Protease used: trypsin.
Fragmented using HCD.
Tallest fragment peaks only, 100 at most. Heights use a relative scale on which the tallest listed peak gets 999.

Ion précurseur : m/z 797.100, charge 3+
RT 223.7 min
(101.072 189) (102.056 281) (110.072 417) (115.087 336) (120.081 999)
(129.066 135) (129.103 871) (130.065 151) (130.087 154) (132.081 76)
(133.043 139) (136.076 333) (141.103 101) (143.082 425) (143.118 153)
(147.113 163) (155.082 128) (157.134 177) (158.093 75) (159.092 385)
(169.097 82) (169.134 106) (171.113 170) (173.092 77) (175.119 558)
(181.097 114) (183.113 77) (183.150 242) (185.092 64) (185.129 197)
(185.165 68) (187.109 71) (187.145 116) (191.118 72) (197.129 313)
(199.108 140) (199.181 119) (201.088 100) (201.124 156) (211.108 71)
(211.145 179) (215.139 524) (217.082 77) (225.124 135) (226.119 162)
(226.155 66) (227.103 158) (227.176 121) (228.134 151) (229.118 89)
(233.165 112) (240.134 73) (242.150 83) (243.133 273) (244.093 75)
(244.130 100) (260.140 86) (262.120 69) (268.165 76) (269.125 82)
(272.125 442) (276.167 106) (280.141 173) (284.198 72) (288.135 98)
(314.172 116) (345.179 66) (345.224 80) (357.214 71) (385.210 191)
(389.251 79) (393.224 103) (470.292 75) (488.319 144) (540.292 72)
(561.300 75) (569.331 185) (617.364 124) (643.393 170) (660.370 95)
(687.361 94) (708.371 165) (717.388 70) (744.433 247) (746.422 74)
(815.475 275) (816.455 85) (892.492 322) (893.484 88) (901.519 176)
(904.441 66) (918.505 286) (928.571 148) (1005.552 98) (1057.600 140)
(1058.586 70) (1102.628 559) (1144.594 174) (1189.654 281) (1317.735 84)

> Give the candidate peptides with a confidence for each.
AAELLATWTDKSPLFQEVLTR (confidence 0.99)

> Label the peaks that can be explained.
[(101.072, "Imm-Q"), (102.056, "Imm-E"), (115.087, "a2"), (120.081, "Imm-F"), (143.082, "b2"), (158.093, "y1-NH3"), (159.092, "Imm-W"), (175.119, "y1"), (244.130, "a3"), (272.125, "b3"), (276.167, "y2"), (314.172, "internal AEL"), (345.179, "internal TDK"), (357.214, "a4"), (385.210, "b4"), (389.251, "y3"), (488.319, "y4"), (569.331, "b6"), (617.364, "y5"), (892.492, "y7"), (1102.628, "y9"), (1189.654, "y10")]

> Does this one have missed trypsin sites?
The sequence shows 1: after K11.

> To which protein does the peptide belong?
FYVE, RhoGEF and PH domain-containing protein 2 (FGD2, Q7Z6J4), residues 206 to 226.

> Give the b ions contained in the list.
b2, b3, b4 and b6.

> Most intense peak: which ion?
The ion at m/z 120.081 is Imm-F, corresponding to the immonium ion of phenylalanine.